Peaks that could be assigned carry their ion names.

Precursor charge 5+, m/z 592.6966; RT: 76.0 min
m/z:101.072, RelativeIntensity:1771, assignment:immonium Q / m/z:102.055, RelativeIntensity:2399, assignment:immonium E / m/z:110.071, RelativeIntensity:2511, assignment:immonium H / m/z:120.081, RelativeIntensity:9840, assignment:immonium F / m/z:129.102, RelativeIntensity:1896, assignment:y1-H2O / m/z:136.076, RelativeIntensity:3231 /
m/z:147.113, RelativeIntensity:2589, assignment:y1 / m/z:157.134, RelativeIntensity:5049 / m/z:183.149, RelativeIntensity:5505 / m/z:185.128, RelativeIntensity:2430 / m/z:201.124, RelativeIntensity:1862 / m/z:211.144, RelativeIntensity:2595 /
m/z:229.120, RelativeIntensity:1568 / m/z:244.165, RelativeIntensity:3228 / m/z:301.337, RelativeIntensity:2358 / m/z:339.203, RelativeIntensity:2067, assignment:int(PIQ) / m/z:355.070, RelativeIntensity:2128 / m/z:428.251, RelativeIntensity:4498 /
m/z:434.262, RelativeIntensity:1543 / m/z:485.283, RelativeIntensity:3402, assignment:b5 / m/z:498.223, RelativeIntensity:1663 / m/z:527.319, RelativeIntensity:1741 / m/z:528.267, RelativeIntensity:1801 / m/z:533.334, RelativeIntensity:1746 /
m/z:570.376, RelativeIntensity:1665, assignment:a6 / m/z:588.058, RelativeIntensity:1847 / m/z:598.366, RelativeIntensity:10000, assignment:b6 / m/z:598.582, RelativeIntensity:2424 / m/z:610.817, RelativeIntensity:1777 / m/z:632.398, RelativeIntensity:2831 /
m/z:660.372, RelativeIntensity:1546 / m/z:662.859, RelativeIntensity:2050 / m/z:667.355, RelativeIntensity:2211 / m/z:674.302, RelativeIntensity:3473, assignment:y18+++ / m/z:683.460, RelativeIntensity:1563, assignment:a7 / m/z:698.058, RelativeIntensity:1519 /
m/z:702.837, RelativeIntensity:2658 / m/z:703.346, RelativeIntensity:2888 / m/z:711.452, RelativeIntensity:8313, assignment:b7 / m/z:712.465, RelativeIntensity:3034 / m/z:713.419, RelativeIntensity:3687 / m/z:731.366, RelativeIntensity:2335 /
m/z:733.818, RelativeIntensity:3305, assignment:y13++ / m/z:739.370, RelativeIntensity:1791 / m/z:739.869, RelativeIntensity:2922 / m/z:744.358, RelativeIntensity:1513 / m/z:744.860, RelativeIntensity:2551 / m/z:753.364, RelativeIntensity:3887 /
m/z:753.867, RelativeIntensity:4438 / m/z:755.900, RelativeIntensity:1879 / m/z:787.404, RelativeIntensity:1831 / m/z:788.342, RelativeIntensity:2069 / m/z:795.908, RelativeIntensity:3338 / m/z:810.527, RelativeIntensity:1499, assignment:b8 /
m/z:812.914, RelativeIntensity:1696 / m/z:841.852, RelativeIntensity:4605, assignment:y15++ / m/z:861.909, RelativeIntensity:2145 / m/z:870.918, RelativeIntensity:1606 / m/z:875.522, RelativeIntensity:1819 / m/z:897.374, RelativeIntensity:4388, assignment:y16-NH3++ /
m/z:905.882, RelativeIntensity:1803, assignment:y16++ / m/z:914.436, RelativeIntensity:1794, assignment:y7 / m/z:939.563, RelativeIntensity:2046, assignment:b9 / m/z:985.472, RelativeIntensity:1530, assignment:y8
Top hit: RTVAGIIVEPIQSEGGDN[Deamidated]HASDDFFRK (confidence 80%)

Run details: The sample under study is from Mus musculus. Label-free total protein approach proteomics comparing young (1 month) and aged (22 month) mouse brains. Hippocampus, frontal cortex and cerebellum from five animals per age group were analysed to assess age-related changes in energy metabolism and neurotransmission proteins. Recorded for this sample: strain: C57BL/10J; extract: SDS lysate, MED FASP LysC and trypsin digest. Proteolysis: trypsin. Fragmentation by HCD; spectra measured on Q Exactive HF.